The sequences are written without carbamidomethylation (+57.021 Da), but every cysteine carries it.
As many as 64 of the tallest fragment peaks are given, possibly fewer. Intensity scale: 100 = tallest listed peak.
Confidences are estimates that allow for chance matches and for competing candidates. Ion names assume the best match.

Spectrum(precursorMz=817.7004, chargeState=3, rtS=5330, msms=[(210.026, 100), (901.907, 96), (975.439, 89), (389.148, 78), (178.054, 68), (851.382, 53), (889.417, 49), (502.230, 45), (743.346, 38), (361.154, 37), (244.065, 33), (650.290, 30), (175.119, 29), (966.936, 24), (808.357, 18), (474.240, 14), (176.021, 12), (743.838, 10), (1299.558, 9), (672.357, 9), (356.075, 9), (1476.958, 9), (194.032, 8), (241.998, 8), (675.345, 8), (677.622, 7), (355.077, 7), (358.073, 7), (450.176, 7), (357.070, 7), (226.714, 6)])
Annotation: y1 175.119, a3 361.154, b3 389.148, y3 450.176, b4 502.230, y11++ 650.290, y13++ 743.346, y15++ 851.382, y7 889.417, y16++ 901.907, y17-NH3++ 966.936, y17++ 975.439, y11 1299.558
Likeliest peptide: [Gln->pyro-Glu]-QNYLFTSESVSEGHPDKVCDR
ID confidence: 0.90
Not ruled out: n/a
Calculated mass: 2450.0809 Da; Error: -0.6 ppm; Share of listed intensity explained: 63%; Measured neutral mass: 2450.079 Da

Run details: Cleaved with trypsin. Data were collected on Q Exactive.